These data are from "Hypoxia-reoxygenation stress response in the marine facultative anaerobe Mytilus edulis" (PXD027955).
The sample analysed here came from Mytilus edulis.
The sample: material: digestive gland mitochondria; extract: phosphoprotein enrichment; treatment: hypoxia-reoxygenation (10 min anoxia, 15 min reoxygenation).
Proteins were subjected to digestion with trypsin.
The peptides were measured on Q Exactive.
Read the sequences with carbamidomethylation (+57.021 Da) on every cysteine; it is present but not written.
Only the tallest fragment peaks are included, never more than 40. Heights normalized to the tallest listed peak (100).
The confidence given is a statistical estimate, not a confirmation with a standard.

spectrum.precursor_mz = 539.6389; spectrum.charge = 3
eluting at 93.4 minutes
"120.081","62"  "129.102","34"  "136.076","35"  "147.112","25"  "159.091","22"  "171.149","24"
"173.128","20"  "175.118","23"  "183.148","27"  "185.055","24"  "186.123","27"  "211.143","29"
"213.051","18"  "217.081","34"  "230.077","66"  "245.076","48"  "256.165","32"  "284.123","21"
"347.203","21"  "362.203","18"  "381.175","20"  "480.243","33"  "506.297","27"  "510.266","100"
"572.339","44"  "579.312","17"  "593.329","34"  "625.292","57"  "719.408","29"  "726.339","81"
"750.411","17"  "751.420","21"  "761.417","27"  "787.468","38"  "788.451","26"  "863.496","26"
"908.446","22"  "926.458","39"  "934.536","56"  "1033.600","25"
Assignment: DNVGVVVFGNDKLIK [0.90]
Chemical formula: C73H121N19O22
Matched intensity: 27%
Bond coverage: 5 of 14
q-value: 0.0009
Neutral mass: 1615.895 Da
Assigned peaks: 120.081 imm F; 129.102 y1-H2O; 147.112 y1; 213.051 b2-NH3; 230.077 b2; 256.165 internal VGV; 787.468 y7; 934.536 y8; 1033.600 y9